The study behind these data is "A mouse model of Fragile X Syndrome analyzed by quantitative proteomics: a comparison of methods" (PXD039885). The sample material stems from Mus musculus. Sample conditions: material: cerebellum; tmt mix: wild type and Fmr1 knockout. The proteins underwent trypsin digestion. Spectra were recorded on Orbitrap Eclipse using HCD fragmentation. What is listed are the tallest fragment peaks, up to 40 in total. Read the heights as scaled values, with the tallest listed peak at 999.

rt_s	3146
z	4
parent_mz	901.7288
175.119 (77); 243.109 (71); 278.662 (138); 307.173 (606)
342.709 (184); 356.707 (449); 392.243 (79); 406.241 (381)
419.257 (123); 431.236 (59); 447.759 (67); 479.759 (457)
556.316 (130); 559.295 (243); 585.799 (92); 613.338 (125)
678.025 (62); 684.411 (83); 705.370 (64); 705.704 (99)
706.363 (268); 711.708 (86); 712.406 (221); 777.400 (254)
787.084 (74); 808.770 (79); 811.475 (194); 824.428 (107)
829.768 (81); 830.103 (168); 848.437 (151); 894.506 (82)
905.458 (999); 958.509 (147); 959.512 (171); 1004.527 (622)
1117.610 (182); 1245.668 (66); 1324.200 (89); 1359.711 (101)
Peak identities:
y10 905.458
y11 1004.527
b3++ 307.173
b6++ 479.759
b4++ 356.707
b5++ 406.241
y7 706.363
y8 777.400
y6 559.295
b4 712.406
b5 811.475
y12 1117.610
PDANK[TMTpro]E internal 959.512
b17+++ M+1 830.103
y9 848.437
b6 958.509
b2++ 278.662
b2 556.316
b3 613.338
b1 419.257
y14 1359.711
b8++ 585.799
a4 684.411
b6-CH4SO 894.506
b17+++ 829.768
y1 175.119
b16+++ 787.084
NQ internal 243.109
y13 1245.668
y4 431.236
Best match: [TMTpro]-NHGVVM[Oxidation]PDANK[TMTpro]ENTLNQLVGAAFGAAGQR
Assignment confidence: 99%
Modified residues: a TMTpro tag on the N-terminus, oxidation on M6 and a TMTpro tag on K11 | Formula: C142[13C]14H253N43[15N]4O48S | Precursor mass error: -0.3 ppm | Share of listed intensity explained: 88% | Backbone bonds with an ion: 18 of 28 | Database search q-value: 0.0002 | Species: Mus musculus | Precursor neutral mass: 3602.886 Da | Residues whose order the peaks leave open: P7-D8, A9-L15, G24-A25, A26-Q28